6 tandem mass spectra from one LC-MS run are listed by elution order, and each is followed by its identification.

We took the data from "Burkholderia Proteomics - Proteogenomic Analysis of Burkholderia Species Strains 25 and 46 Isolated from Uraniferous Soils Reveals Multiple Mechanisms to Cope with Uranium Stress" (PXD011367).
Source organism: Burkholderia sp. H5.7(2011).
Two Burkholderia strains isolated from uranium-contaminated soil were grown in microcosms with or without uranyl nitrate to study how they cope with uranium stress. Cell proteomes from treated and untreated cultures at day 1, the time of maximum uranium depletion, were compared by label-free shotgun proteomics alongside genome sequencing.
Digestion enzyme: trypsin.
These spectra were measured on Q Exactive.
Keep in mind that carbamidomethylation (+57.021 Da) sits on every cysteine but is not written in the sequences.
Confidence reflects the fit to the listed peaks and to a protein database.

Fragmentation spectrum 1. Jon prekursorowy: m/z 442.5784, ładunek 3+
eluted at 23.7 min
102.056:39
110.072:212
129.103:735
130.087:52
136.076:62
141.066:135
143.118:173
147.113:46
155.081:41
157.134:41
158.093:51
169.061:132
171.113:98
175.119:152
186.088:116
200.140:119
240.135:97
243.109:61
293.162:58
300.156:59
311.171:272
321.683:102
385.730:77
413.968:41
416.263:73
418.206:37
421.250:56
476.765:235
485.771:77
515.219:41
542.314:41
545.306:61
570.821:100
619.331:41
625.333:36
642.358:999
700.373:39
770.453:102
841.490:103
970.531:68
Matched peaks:
* 175.119 = y1
* 416.263 = y3
* 545.306 = y4
* 642.358 = y5
* 321.683 = y5²⁺
* 770.453 = y6
* 385.730 = y6²⁺
* 841.490 = y7
* 421.250 = y7²⁺
* 970.531 = y8
* 485.771 = y8²⁺
* 542.314 = y9²⁺
* 570.821 = y10²⁺
* 186.088 = b2
* 243.109 = b3
* 625.333 = y5-NH3
* 476.765 = y8-H2O²⁺
* 619.331 = y11-NH3²⁺
* 169.061 = b2-NH3
* 158.093 = a2
* 143.118 = int GL-CO
* 171.113 = int GL
* 200.140 = int AK
* 300.156 = int GLE
* 102.056 = immonium E
Potential peptides:
- ANGLEAKPEQIR, probability 99%
Modified residues: none
Intensity explained: 62%
Backbone bonds with an ion: 9 of 11
Stretches of unproven order: A1-N2, Q10-I11

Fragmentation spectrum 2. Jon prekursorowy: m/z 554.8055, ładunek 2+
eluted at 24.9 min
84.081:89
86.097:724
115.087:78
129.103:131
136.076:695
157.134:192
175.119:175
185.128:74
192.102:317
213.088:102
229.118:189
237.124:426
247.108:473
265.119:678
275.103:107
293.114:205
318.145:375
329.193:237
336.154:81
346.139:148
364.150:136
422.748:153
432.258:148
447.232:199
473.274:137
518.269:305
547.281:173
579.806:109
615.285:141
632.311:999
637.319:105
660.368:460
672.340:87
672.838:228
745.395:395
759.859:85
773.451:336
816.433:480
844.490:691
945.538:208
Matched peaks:
* 432.258 = y3
* 547.281 = y4
* 660.368 = y5
* 773.451 = y6
* 844.490 = y7
* 422.748 = y7²⁺
* 945.538 = y8
* 473.274 = y8²⁺
* 265.119 = b2
* 336.154 = b3
* 129.103 = y1-H2O
* 247.108 = b2-H2O
* 318.145 = b3-H2O
* 816.433 = b7-NH3
* 237.124 = a2
* 157.134 = int AL-CO
* 185.128 = int AL
* 229.118 = int LD
* 84.081 = immonium K-NH3
* 86.097 = immonium L/I
* 136.076 = immonium Y
Potential peptides:
- YTALLDREK, probability 99%
Modified residues: none
Intensity explained: 62%
Backbone bonds with an ion: 6 of 8
Stretches of unproven order: R7-K9
Probably co-isolated: EYAINASNAR, 2+, precursor 554.77. Ions: y1 175.119, b2 293.114, b3 364.150, y4 447.232, y5 518.269, y6 632.311, y7 745.395

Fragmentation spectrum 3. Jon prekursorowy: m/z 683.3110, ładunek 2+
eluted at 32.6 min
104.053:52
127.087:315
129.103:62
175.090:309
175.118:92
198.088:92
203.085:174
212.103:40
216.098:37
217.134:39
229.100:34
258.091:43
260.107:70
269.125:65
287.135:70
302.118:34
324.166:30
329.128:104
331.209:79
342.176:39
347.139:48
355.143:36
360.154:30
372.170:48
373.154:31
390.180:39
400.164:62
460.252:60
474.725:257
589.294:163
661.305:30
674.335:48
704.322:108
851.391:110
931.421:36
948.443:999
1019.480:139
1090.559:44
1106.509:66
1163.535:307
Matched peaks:
* 175.118 = y1
* 331.209 = y3
* 460.252 = y4
* 589.294 = y5
* 704.322 = y6
* 851.391 = y7
* 948.443 = y8
* 474.725 = y8²⁺
* 1019.480 = y9
* 1106.509 = y10
* 1163.535 = y11
* 203.085 = b2
* 260.107 = b3
* 347.139 = b4
* 931.421 = y8-NH3
* 329.128 = b4-H2O
* 400.164 = b5-H2O
* 175.090 = a2
* 198.088 = int GSA-H2O
* 216.098 = int GSA
* 360.154 = int PFD
* 104.053 = immonium M
Potential peptides:
- AMGSAPFDEEGVR, probability 99%
Modified residues: none
Intensity explained: 76%
Backbone bonds with an ion: 10 of 12
Stretches of unproven order: A1-M2, G11-V12

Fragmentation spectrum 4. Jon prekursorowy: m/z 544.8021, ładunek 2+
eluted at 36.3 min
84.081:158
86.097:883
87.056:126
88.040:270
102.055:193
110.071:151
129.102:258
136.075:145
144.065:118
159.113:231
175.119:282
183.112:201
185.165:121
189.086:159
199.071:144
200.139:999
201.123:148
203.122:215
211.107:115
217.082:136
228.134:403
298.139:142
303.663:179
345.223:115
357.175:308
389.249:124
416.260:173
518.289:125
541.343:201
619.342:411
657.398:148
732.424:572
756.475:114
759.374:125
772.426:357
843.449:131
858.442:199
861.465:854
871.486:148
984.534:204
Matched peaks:
* 175.119 = y1
* 389.249 = y3
* 518.289 = y4
* 619.342 = y5
* 732.424 = y6
* 861.465 = y7
* 228.134 = b2
* 357.175 = b3
* 843.449 = y7-H2O
* 211.107 = b2-NH3
* 87.056 = a1
* 200.139 = a2
* 86.097 = immonium L/I
* 102.055 = immonium E
Potential peptides:
- NLELTETLR, probability 99%
Modified residues: none
Intensity explained: 55%
Backbone bonds with an ion: 6 of 8
Stretches of unproven order: N1-L2, T7-L8

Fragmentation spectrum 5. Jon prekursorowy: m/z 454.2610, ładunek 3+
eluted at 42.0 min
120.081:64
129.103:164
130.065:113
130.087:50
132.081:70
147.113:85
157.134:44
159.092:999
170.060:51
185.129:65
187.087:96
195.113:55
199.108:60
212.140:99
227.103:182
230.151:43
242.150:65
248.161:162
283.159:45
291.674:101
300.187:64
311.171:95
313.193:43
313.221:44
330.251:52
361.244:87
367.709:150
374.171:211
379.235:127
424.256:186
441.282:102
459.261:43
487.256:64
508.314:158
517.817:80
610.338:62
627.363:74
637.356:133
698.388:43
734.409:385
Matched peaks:
* 147.113 = y1
* 248.161 = y2
* 361.244 = y3
* 508.314 = y4
* 637.356 = y5
* 734.409 = y6
* 367.709 = y6²⁺
* 313.221 = b3
* 441.282 = b4
* 627.363 = b5
* 129.103 = y1-H2O
* 130.087 = y1-NH3
* 230.151 = y2-H2O
* 424.256 = b4-NH3
* 212.140 = b4-H2O²⁺
* 610.338 = b5-NH3
* 157.134 = int AL-CO
* 185.129 = int AL
* 199.108 = int PE-CO
* 227.103 = int PE
* 242.150 = int LQ
* 374.171 = int PEF
* 487.256 = int PEFL
* 120.081 = immonium F
* 159.092 = immonium W
Potential peptides:
- KALQWPEFLTK, probability 99%
Modified residues: none
Intensity explained: 78%
Backbone bonds with an ion: 8 of 10
Stretches of unproven order: K1-L3

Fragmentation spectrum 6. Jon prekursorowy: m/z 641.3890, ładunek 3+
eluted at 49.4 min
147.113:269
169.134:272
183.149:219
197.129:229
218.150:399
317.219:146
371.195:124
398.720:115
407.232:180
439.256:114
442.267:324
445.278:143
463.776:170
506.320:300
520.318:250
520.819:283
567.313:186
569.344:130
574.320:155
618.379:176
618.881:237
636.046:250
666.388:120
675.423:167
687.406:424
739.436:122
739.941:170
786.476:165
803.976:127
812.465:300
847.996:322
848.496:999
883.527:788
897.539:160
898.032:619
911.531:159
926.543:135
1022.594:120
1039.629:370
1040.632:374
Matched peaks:
* 147.113 = y1
* 218.150 = y2
* 317.219 = y3
* 445.278 = y4
* 574.320 = y5
* 687.406 = y6
* 786.476 = y7
* 883.527 = y8
* 442.267 = y8²⁺
* 847.996 = y15²⁺
* 407.232 = b7²⁺
* 926.543 = b8
* 463.776 = b8²⁺
* 1039.629 = b9
* 520.318 = b9²⁺
* 618.379 = b11²⁺
* 739.436 = b13²⁺
* 398.720 = b7-NH3²⁺
* 1022.594 = b9-NH3
* 169.134 = int PV-CO
* 197.129 = int PV
* 371.195 = int LEQ
* 439.256 = int DLLP
* 567.313 = int PVLEQ
* 666.388 = int PVLEQV
* 520.819 = b9²⁺ iso1
* 618.881 = b11²⁺ iso1
* 739.941 = b13²⁺ iso1
* 1040.632 = b9 iso1
Potential peptides:
- KVSNIRDLLPVLEQVAK, probability 99%
Modified residues: none
Intensity explained: 67%
Backbone bonds with an ion: 11 of 16
Stretches of unproven order: K1-V2, S3-D7